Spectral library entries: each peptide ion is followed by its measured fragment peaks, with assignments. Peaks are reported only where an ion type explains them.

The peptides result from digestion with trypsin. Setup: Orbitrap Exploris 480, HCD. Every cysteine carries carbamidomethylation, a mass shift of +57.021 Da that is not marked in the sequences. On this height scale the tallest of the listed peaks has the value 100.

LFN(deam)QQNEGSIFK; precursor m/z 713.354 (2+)
<peaks>
(101.071,19%) (immonium Q)
(102.055,23%) (immonium E)
(120.081,100%) (immonium F)
(129.102,73%) (y1-H2O)
(130.086,7%) (y1-NH3)
(147.112,18%) (y1)
(233.164,61%) (a2)
(244.092,9%) (internal N(deam)Q)
(261.158,23%) (b2)
(294.180,18%) (y2)
(376.190,7%) (b3)
(551.320,16%) (y5)
(632.305,6%) (b5)
(680.359,10%) (y6)
(794.404,30%) (y7)
(875.397,14%) (b7)
(905.438,11%) (y8-NH3)
(922.463,21%) (y8)
(1033.495,11%) (y9-NH3)
(1050.523,17%) (y9)
(1148.527,11%) (y10-NH3)
(1165.548,63%) (y10)
(1312.614,8%) (y11)
</peaks>
Confidence: 0.99